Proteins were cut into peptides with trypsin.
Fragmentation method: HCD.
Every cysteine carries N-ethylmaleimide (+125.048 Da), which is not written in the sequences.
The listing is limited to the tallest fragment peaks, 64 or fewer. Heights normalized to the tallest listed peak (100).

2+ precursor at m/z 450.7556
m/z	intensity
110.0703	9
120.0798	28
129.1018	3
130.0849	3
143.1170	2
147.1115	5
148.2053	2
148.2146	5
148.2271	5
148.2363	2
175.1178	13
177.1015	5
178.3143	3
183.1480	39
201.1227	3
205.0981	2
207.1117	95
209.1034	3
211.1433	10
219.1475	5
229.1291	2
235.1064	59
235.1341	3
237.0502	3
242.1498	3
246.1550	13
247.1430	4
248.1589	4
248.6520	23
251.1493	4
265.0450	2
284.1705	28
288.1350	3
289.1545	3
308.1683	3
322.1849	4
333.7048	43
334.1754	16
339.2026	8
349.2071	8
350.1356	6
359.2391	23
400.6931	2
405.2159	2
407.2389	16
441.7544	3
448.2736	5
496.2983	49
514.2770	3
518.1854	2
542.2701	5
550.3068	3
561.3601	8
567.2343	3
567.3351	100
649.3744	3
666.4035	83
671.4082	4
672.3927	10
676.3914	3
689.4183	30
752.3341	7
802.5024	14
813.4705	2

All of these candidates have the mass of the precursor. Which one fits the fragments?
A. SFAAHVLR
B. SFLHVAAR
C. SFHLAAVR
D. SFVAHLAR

D, SFVAHLAR.

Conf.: very high
Peak annotations: {"H immonium": 110.0703, "F immonium": 120.0798, "y1": 175.1178, "a2": 207.1117, "internal-AH": 209.1034, "internal-FV-CO": 219.1475, "y2-NH3": 229.1291, "b2": 235.1064, "y2": 246.1550, "internal-FV": 247.1430, "y4(2+)": 248.6520, "internal-HL": 251.1493, "y5(2+)": 284.1705, "internal-VAH": 308.1683, "internal-AHL": 322.1849, "y6(2+)": 333.7048, "b3": 334.1754, "y3": 359.2391, "b4": 405.2159, "y7(2+)": 407.2389, "precursor-H2O(2+)": 441.7544, "y4": 496.2983, "a5": 514.2770, "b5": 542.2701, "y5-NH3": 550.3068, "y5": 567.3351, "y6-NH3": 649.3744, "y6": 666.4035, "y7": 813.4705}